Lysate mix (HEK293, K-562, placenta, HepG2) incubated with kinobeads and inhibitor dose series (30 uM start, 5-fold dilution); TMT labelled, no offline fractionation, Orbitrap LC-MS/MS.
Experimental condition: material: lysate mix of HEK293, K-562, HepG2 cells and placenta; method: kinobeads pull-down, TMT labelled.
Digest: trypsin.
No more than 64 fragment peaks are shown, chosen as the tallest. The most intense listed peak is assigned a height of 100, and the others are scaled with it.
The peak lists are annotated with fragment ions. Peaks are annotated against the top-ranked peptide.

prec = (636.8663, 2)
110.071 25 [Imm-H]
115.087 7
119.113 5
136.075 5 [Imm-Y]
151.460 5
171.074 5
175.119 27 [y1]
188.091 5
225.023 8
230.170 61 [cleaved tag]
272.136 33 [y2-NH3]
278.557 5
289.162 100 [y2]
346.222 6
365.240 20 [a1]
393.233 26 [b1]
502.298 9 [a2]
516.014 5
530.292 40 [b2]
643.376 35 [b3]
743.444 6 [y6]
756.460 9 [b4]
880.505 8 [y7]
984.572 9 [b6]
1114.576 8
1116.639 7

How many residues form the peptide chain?
Peptide length = 8 residues.

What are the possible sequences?
#1 [+229.1629]-YHLIIDNR, 99%